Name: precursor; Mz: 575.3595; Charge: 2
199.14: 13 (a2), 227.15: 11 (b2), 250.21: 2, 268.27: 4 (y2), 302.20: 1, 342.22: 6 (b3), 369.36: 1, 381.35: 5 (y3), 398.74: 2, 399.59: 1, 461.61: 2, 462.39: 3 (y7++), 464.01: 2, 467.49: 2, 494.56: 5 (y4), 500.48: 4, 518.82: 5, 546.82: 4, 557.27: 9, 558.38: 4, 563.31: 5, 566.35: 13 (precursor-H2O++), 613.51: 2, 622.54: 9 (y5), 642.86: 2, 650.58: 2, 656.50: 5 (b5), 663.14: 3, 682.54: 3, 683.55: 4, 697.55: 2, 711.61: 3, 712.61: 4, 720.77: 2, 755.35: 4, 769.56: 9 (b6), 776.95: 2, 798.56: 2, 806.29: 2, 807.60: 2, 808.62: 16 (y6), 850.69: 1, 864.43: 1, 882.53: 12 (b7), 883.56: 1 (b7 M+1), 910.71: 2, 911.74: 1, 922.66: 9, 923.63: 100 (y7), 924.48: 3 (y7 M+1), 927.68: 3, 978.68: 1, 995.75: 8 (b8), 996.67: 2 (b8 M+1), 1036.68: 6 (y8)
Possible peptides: {"LLDWQLLIK(+8.01)": "99%"}
Modifications: a heavy SILAC label on K9 | Formula: C50[13C]6H92N10[15N]2O13 | Precursor mass error: -0.4 ppm | Backbone bonds with an ion: 8 of 8 | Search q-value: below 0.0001 | Species: Staphylococcus aureus | Residues the ladder does not order: none

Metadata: Origin (species): Staphylococcus aureus subsp. aureus str. Newman. The sample: strain: Newman; material: cells; medium: chemically defined medium without methionine; treatment: methionine addition after methionine deprivation; dose: 10 mM methionine. Proteolytic enzyme: trypsin. Fragment masses are of low resolution, good to about 0.5 m/z.